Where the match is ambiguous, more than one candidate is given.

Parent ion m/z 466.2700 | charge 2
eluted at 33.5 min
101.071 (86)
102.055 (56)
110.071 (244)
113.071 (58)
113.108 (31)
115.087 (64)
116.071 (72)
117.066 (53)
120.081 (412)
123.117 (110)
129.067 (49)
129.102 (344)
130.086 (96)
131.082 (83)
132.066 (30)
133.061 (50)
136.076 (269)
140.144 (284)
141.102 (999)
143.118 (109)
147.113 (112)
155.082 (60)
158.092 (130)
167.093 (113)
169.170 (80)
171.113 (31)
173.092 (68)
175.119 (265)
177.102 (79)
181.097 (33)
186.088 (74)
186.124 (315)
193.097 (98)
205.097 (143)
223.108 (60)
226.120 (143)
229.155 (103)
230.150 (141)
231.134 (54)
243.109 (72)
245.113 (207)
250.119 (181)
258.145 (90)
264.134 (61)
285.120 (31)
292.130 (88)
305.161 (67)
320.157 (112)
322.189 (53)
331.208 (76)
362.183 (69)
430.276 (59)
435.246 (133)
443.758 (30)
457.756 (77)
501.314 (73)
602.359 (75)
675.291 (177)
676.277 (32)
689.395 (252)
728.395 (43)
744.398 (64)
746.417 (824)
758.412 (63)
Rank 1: [+57.0215]-KGSTAVGVR
Conf.: moderate
Competing matches: K[+57.0215]GSTAVGVR - very weak
Localization is not certain.
Protein match: Proteasome subunit alpha type-7 (PSMA7, O14818) | Location: 28-36 | Measured neutral mass: 930.525 Da
Fragment annotation, taking the likeliest candidate: y1 (175.12); y3 (331.21); y4 (430.28); y5 (501.31); y6 (602.36); y7 (689.40); y8 (746.42); b1 (186.12); y1-NH3 (158.09); b2-NH3 (226.12); parent-NH3++ (457.76)

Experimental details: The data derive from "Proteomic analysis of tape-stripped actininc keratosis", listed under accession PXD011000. Taxonomy: Homo sapiens. The study evaluates tape stripping of the stratum corneum as a non-invasive way to profile the skin proteome in actinic keratosis. Tape strips from lesional and normal skin of five patients were analysed by label-free LC-MS/MS, each in two technical replicate injections. The peptides result from digestion with trypsin. These are HCD spectra acquired on Q Exactive.